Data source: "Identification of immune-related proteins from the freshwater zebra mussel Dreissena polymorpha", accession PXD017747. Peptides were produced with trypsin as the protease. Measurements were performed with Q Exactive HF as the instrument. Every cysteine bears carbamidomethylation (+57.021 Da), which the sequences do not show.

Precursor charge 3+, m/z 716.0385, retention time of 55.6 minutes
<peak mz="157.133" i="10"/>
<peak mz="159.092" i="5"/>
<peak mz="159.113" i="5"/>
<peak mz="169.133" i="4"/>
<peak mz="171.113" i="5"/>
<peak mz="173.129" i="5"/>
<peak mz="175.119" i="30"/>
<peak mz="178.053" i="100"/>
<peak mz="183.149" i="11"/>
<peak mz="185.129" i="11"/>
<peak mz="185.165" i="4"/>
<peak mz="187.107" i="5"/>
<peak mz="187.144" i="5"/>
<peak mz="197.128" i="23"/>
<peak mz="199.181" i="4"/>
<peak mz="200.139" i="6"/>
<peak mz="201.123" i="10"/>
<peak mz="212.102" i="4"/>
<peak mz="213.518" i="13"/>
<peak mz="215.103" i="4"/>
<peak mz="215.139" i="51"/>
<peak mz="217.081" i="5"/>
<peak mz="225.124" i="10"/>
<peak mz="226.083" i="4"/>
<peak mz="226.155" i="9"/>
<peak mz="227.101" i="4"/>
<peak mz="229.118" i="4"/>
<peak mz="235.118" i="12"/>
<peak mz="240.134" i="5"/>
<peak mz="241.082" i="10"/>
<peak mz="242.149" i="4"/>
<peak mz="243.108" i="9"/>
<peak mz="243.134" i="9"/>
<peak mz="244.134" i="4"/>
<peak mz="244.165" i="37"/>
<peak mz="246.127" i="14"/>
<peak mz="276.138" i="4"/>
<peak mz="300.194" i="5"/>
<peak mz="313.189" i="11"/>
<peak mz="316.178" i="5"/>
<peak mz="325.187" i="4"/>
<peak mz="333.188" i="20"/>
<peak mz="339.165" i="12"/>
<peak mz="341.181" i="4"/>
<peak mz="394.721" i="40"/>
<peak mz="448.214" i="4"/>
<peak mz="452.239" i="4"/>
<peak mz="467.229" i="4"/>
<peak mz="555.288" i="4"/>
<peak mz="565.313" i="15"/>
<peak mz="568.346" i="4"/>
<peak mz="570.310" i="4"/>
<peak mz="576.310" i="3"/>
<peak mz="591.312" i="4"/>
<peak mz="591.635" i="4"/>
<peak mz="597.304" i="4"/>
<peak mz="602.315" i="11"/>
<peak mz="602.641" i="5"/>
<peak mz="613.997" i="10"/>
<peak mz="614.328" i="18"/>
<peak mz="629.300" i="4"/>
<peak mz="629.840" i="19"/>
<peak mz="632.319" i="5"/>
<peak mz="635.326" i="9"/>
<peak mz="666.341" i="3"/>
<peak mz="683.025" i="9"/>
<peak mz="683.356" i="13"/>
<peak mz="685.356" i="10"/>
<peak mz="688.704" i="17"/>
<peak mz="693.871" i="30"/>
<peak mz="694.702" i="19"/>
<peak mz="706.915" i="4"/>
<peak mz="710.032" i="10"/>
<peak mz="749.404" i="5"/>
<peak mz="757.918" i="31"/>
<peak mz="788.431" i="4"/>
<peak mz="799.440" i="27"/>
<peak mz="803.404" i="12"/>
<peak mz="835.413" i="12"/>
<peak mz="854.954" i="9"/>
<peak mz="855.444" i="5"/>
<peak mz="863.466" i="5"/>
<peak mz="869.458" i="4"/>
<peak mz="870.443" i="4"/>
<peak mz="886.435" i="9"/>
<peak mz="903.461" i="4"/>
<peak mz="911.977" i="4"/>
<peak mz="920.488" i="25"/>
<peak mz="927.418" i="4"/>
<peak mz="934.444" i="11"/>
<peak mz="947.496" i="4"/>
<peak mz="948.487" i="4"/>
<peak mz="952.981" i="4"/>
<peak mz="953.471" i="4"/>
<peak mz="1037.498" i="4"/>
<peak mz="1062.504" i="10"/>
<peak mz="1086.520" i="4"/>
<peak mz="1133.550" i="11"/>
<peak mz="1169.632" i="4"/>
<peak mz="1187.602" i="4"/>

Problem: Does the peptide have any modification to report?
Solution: Yes, it carries oxidation on M5.

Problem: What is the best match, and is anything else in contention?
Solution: EINQM[Oxidation]KQEILDAIRDSAR (prob. 0.99)

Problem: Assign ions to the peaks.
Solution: 175.119 y1 | 215.139 a2 | 225.124 b2-H2O | 243.134 b2 | 333.188 y3 | 339.165 b3-H2O | 394.721 y7++ | 448.214 y4 | 452.239 y8++ | 467.229 b4-H2O | 565.313 y10++ | 629.840 y11++ | 635.326 y16+++ | 685.356 y12-NH3++ | 693.871 y12++ | 694.702 p-CH4SO+++ | 710.032 p-H2O+++ | 749.404 y13-NH3++ | 757.918 y13++ | 788.431 y7 | 886.435 y8-NH3 | 903.461 y8 | 953.471 b8-CH4SO